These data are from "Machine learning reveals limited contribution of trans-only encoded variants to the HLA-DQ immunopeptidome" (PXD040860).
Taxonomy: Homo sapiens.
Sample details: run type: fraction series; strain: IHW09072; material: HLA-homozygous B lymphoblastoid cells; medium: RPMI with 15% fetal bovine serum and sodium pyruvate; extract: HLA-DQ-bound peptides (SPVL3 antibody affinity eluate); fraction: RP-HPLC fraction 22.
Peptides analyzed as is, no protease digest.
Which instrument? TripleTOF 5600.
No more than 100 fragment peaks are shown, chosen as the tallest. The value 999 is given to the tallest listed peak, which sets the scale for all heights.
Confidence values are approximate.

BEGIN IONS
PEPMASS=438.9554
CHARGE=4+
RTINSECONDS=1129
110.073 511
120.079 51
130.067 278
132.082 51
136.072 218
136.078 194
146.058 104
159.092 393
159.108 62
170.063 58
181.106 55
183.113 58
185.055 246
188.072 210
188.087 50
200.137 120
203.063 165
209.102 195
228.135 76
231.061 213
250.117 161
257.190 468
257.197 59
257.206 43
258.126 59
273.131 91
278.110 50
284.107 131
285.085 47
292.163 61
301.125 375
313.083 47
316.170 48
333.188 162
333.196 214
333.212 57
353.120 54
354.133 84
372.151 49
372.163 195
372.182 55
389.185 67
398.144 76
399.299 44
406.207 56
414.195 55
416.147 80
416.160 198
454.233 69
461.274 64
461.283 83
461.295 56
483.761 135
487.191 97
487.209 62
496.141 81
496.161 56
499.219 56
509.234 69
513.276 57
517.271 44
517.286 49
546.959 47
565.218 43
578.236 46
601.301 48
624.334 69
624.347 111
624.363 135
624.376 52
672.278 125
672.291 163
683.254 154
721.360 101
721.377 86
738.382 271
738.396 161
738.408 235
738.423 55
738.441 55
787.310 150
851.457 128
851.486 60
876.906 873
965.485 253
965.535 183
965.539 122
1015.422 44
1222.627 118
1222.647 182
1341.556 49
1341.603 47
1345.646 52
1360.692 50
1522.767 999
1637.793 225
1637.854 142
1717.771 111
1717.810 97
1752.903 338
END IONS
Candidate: DDYHAWNINYKKW 0.99
Modified residues: none
Calculated monoisotopic mass: 1751.8056 Da
Intensity explained: 31%
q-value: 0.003
Source protein: Voltage-gated hydrogen channel 1 (HVCN1, Q96D96)
Measured neutral mass: 1751.792 Da
Order not shown by the fragments: Y3-H4, A5-W6, K12-W13
Fragment assignments:
110.073	Imm-H
136.078	Imm-Y
159.092	Imm-W
203.063	a2
231.061	b2
316.170	y2-NH3
333.196	y2
406.207	internal NYK
416.160	internal DYH
461.283	y3
499.219	b8-H2O++
624.347	y4
721.360	y5-NH3
738.396	y5
851.486	y6
965.535	y7
1015.422	b8
1222.627	y9
1522.767	y11
1637.793	y12